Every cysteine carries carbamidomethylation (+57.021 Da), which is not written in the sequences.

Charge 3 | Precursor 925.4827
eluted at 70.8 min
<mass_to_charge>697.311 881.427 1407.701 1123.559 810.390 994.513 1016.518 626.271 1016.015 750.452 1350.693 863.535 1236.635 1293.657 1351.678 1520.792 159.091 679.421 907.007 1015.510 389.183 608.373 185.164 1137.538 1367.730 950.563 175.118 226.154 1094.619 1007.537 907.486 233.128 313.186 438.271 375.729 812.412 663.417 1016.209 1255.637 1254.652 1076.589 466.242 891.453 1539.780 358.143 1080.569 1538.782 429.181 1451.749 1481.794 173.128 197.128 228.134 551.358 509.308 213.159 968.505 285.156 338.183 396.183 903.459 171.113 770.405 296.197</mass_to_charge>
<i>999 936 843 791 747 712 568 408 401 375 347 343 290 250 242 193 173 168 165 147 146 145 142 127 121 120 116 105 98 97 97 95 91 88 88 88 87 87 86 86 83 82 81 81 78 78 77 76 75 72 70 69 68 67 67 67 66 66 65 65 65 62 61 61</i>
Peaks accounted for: 171.11 is int VA | 175.12 is y1 | 197.13 is int PV | 226.15 is int PK | 228.13 is int LGG | 285.16 is int LGGG | 296.20 is int PVV | 313.19 is b3 | 338.18 is y2 | 375.73 is b8++ | 438.27 is int PVVAA | 466.24 is y3 | 509.31 is b5 | 551.36 is int PVVAAI | 608.37 is b6 | 626.27 is y4 | 679.42 is b7 | 697.31 is y5 | 750.45 is b8 | 810.39 is y6 | 863.54 is b9 | 881.43 is y7 | 950.56 is b10 | 994.51 is y8 | 1094.62 is b12 | 1123.56 is y9 | 1236.64 is y10 | 1254.65 is b13 | 1293.66 is y11 | 1350.69 is y12 | 1367.73 is b14 | 1407.70 is y13 | 1481.79 is b16 | 1520.79 is y14 | 1538.78 is b17 | 1539.78 is b17 isotope
Candidates:
1) SPKPVVAAISGSCLGGGLELAIACQYR: near certain
Molecular formula: C120H200N34O37S2
Precursor error: +0.3 ppm
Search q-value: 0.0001
Species: Mus musculus
Neutral mass: 2773.426 Da
Order taken from the database: S1-K3, P4-V5, G11-S12

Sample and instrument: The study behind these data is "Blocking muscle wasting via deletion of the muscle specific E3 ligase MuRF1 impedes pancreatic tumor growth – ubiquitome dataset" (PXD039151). The biological source of the sample is Mus musculus. Proteolysis: trypsin. Note that the data were acquired on Orbitrap Fusion Lumos with HCD fragmentation.